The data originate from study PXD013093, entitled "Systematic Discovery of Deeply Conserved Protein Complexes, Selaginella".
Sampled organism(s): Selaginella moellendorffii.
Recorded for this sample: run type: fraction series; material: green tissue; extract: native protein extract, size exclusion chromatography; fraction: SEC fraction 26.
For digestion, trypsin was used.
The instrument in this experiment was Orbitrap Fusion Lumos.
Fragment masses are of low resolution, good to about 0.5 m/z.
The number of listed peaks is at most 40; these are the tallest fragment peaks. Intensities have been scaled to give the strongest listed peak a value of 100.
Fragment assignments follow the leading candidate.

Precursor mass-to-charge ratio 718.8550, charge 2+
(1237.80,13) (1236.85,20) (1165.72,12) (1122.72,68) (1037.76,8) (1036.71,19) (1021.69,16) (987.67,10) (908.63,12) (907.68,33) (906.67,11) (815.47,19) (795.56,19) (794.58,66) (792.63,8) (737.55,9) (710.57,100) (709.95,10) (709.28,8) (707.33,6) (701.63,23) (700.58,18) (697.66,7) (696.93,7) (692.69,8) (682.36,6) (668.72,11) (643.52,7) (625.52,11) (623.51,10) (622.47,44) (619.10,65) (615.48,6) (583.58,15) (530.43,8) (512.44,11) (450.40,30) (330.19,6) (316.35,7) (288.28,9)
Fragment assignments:
ion	m/z
y3 +FRK	450.40
y5 +GD	622.47
y6 +D	737.55
y7 +G	794.58
y8 +I	907.68
y9 +E	1036.71
y10 +E	1165.72
y10++	583.58
y11 +A	1236.85
y11++	619.10
y12++ +V	668.72
b5	530.43
b6 +I	643.52
b7 +G	700.58
b8 +D	815.47
b10 +GD	987.67
b5-H2O	512.44
b6-H2O	625.52
a6	615.48
prec-H2O++	709.95
y5 isotope	623.51
y7 isotope	795.56
y8 isotope	908.63
y9 isotope	1037.76
y11 isotope	1237.80
Match: TVAEEIGDGDFRK
P(correct): 0.99
Formula: C61H97N17O23; Monoisotopic mass: 1435.6943 Da; Error: +0.8 ppm; Bond coverage: 9 of 12; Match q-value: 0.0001; Stretches of unproven order: G9-D10, F11-K13